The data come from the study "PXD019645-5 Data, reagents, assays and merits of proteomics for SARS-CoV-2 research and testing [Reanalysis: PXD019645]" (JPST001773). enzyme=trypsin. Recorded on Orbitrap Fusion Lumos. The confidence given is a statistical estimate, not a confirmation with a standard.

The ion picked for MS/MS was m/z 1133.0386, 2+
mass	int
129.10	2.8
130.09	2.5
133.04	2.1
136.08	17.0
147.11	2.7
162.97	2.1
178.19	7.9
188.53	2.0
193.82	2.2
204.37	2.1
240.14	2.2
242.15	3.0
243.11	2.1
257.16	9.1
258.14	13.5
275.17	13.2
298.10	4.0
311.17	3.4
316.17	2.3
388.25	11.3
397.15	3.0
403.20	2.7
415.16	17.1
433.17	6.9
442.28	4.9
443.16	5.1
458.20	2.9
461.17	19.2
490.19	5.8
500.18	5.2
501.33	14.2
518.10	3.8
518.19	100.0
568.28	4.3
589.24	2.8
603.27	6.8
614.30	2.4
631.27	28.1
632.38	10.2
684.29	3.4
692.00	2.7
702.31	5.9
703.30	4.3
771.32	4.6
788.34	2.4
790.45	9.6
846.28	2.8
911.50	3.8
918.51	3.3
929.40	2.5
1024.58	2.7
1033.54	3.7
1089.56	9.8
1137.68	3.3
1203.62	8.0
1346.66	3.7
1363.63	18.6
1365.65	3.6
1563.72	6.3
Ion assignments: y(1) +K 147.11, y(2) +Q 275.17, y(3) +I 388.25, y(4) +L 501.33, y(5) +M 632.38, y(7) +SA 790.45, y(9) +GA 918.51, y(12) +GGG 1089.56, y(13) +N 1203.62, y(14) +C(+57.02) 1363.63, b(3) +(-17.03)-QGE 298.10, b(4) +Y 461.17, b(5) +G 518.19, b(6) +L 631.27, b(7) +A 702.31, y(1)-H2O 129.10, y(1)-NH3 130.09, y(2)-H2O 257.16, y(2)-NH3 258.14, b(4)-H2O 443.16, b(5)-H2O 500.18, b(7)-H2O 684.29, b(8)-H2O 771.32, a(4) 433.17, a(5) 490.19, a(6) 603.27, internal IQ 242.15, internal GGGA 243.11, internal AML 316.17, internal SAML 403.20, Imm-C(cam) 133.04, Imm-Y 136.08
Match: (-17.03)-QGEYGLASIC(+57.02)NGGGGASAMLIQK - 0.99
Mods: cyclisation to pyroglutamate on the N-terminus and carbamidomethylation on C10; Formula: C95H153N27O33S2; Calculated mass: 2264.0566 Da; Share of listed intensity explained: 77%; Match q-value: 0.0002; Residues whose order the peaks leave open: Q1-E3, S8-I9, G15-A16, S17-A18